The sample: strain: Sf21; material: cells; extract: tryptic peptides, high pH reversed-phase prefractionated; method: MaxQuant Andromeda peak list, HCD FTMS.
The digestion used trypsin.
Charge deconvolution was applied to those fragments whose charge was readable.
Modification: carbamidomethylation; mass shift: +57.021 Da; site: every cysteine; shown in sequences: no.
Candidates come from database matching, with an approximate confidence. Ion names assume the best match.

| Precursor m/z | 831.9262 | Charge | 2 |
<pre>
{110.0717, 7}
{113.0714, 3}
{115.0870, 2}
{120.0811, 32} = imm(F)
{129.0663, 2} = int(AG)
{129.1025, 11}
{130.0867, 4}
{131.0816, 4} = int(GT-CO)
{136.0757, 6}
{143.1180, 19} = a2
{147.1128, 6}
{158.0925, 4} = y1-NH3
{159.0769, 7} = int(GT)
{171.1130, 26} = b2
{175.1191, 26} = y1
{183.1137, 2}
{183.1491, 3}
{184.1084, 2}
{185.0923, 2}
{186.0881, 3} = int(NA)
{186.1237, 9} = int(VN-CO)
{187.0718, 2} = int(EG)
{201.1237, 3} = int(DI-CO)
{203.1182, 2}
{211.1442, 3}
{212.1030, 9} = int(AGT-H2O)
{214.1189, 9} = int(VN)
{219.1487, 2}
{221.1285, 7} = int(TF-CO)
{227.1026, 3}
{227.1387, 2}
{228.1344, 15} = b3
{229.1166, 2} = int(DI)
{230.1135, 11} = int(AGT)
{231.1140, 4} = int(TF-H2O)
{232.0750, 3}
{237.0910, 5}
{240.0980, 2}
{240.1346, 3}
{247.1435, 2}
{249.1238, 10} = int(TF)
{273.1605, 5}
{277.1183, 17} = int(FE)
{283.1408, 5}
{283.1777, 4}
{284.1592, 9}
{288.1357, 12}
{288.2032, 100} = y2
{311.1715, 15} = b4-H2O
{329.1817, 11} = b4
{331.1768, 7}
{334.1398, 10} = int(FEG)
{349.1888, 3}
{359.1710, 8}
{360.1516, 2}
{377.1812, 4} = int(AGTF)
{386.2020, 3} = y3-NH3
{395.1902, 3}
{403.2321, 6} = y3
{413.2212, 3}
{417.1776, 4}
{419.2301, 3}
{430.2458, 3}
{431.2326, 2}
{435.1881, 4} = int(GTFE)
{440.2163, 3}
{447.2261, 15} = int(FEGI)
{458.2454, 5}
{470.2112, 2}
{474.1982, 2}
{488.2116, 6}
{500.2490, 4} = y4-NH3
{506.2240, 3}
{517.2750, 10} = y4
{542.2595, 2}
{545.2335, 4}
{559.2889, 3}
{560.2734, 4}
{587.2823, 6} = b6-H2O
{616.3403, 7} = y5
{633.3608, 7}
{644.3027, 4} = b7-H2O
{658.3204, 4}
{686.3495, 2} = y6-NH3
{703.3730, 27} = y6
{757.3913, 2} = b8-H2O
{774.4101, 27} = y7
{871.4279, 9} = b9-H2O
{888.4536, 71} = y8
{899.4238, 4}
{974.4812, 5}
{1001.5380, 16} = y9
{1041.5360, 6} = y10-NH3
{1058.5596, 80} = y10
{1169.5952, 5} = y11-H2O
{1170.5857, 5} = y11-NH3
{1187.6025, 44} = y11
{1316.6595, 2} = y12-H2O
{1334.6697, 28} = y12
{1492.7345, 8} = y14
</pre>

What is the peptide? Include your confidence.
VAGTFEGINASVNDIR
Confidence: 0.99
Lower-ranked matches: nothing close

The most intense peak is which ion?
The identity of the m/z 288.2032 peak is y2: the last 2 residues (IR), charge 1+.

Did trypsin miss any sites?
No.